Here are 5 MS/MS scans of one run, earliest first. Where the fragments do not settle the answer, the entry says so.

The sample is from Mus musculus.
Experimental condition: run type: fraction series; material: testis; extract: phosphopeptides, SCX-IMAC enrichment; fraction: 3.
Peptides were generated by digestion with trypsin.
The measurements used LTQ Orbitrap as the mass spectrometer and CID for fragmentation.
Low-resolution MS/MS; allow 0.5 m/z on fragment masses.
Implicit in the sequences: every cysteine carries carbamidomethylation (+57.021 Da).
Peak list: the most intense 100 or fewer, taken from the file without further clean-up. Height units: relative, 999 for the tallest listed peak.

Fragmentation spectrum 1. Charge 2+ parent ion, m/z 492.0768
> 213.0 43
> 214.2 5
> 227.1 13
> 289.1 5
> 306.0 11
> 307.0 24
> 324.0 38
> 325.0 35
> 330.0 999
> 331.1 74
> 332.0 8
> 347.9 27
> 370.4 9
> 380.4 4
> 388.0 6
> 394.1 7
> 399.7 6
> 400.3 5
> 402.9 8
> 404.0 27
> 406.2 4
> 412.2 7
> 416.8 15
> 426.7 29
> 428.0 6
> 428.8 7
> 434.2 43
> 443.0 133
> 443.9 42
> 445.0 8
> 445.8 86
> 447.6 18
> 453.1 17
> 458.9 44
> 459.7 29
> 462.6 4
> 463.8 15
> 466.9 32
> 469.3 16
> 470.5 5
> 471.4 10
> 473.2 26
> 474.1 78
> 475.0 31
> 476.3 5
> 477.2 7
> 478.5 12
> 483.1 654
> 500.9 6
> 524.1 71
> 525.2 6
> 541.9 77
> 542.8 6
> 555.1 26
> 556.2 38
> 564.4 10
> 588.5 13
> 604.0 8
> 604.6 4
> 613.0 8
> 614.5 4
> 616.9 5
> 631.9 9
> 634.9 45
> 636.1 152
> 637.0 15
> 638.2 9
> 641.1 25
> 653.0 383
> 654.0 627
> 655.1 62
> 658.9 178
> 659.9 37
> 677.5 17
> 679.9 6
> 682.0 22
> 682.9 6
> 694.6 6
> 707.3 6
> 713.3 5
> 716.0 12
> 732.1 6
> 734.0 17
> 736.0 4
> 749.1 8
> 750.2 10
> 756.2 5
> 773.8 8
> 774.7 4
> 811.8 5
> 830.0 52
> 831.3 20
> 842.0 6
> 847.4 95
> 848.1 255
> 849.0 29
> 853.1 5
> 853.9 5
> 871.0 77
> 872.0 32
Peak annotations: none made
Best candidate: no peptide assigned

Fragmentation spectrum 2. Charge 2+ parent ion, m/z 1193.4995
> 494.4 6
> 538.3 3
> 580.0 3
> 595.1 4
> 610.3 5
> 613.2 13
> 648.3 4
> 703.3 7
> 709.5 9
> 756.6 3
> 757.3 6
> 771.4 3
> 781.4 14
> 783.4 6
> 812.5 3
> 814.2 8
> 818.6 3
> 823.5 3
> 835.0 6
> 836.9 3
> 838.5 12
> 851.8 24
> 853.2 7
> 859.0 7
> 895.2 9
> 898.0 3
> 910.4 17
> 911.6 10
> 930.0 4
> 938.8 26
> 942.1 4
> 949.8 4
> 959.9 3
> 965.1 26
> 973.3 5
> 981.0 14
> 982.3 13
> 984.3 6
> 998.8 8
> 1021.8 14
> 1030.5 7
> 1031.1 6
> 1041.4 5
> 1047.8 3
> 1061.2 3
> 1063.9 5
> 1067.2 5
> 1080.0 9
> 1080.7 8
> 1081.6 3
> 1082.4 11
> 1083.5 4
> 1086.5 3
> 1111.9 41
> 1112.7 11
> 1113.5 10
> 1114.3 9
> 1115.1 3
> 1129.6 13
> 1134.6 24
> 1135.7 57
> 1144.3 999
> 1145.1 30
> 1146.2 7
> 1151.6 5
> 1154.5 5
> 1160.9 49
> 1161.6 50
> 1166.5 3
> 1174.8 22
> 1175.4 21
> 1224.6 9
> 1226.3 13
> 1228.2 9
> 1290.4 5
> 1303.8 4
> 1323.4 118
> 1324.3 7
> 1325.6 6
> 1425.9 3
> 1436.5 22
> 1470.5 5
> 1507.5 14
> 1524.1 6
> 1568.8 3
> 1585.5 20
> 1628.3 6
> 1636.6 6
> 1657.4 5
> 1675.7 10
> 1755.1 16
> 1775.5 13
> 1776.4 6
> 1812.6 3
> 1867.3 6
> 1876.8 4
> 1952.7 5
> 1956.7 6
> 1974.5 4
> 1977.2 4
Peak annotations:
938.8 → y18++
965.1 → b10-H3PO4
1144.3 → precursor-H3PO4++
1323.4 → y12
1324.3 → y12 isotope
1436.5 → y13
1585.5 → b16-H3PO4
Best candidate: [+42.0106]-S[+79.9663]QGDSNPAAIPHAAEDIQGDDR, 80%; alternatively [+42.0106]-SQGDS[+79.9663]NPAAIPHAAEDIQGDDR, 10%

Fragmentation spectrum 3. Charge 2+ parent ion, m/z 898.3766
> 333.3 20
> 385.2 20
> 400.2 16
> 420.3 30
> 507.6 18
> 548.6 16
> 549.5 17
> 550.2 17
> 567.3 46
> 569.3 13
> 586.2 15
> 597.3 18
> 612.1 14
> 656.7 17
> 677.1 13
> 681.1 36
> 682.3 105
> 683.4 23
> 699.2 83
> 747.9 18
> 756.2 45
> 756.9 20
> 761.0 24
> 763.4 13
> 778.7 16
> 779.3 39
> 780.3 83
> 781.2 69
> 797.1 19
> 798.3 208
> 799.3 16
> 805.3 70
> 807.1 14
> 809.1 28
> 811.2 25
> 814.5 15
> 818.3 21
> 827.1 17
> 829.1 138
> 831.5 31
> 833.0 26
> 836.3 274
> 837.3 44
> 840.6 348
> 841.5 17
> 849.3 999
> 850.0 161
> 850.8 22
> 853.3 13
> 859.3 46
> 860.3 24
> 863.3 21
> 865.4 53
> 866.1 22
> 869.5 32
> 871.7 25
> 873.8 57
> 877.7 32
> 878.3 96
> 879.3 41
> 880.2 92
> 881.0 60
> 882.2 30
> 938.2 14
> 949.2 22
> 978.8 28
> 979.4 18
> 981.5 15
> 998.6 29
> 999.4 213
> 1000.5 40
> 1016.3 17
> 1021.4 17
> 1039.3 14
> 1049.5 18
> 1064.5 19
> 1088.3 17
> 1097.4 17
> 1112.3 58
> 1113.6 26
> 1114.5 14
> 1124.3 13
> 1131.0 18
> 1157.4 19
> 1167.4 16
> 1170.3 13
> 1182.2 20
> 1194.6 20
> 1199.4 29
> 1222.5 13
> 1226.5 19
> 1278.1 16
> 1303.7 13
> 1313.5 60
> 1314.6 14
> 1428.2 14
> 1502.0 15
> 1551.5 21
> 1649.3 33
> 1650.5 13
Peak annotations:
385.2 → b4-H3PO4
420.3 → y4
567.3 → y5
586.2 → b6-H3PO4
682.3 → y6
683.4 → y6 isotope
699.2 → b7-H3PO4
756.2 → y14-H3PO4++
779.3 → b7-H2O
780.3 → b7-NH3
798.3 → b8-H3PO4
799.3 → b8-H3PO4 isotope
805.3 → y14++
811.2 → y7-H2O
829.1 → y7
849.3 → precursor-H3PO4++
869.5 → b9-H3PO4
878.3 → b8-H2O
999.4 → y9
1000.5 → y9 isotope
1016.3 → b10-H3PO4
1112.3 → y10
1199.4 → y11
1313.5 → y12
1314.6 → y12 isotope
1551.5 → b15-H3PO4
Best candidate: SVS[+79.9663]ENSLVAM[+15.9949]DFSGEK, 95%

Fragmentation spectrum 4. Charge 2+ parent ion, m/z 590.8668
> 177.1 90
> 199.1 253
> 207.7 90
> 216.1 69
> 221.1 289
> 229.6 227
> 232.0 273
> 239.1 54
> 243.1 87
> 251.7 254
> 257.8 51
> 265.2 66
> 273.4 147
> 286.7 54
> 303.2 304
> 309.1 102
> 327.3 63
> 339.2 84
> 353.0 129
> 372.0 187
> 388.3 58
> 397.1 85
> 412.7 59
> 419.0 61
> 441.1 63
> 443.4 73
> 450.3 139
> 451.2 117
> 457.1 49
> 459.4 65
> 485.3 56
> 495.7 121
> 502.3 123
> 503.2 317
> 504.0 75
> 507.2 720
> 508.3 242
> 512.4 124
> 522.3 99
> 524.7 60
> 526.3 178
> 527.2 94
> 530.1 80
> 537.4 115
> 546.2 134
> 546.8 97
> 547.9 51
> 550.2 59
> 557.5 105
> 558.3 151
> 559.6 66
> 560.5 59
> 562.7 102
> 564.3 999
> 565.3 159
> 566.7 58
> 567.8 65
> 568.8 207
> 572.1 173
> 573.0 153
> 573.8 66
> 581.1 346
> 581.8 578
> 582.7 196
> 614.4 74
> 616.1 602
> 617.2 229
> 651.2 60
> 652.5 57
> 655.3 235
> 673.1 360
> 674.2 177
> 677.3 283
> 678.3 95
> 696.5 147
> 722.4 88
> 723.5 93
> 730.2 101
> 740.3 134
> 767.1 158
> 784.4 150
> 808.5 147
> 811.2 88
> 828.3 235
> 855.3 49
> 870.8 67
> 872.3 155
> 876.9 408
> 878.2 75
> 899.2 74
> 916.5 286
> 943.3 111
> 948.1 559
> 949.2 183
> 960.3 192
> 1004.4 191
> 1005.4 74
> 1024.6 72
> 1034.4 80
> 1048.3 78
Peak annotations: none made
Best candidate: not identified

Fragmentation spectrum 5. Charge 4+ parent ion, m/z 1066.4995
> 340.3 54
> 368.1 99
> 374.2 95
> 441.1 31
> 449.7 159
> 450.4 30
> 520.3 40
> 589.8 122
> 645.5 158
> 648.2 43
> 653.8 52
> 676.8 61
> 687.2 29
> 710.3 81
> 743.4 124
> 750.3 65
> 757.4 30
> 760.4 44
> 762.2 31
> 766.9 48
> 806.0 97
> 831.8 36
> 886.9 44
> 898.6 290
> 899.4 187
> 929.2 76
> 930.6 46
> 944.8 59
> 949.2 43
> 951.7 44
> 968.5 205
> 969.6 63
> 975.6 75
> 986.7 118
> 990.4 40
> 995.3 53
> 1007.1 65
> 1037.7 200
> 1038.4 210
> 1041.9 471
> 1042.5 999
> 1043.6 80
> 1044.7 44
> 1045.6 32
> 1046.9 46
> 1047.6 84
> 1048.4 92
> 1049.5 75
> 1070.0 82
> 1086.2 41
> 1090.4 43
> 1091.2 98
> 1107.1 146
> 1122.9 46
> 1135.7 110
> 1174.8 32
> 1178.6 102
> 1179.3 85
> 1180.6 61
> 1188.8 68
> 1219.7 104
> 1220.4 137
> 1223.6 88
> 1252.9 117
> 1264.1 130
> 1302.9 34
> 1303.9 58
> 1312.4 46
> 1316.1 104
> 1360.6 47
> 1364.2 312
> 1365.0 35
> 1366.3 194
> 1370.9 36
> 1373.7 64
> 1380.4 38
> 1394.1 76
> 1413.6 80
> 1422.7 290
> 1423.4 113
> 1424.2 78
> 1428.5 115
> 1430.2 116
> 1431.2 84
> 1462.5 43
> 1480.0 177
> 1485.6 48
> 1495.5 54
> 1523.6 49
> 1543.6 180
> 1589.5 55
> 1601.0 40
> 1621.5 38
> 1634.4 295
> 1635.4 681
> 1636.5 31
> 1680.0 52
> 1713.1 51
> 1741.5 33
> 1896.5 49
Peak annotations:
374.2 → y4
449.7 → y9++
589.8 → y11++
653.8 → y12++
710.3 → y13++
750.3 → b7
766.9 → y14++
898.6 → y9
899.4 → y9 isotope
1047.6 → y10-H2O
1048.4 → y10-NH3
1049.5 → y10-NH3 isotope
1090.4 → y21++
1107.1 → b19++
1135.7 → b20++
1178.6 → y11
1188.8 → y23++
1219.7 → b22++
1223.6 → b11-H2O
1252.9 → y24++
1366.3 → b25++
1373.7 → b26-H3PO4++
1413.6 → b26-H2O++
1422.7 → b26++
1430.2 → b27-H3PO4++
1543.6 → b28++
1634.4 → b30-H3PO4++
Best candidate: EASS[+79.9663]PPTHIQLQEEMEPVEGPAPPVLIQLS[+79.9663]PPNTDAGAR, 60%; alternatively EAS[+79.9663]SPPTHIQLQEEMEPVEGPAPPVLIQLS[+79.9663]PPNTDAGAR, 25%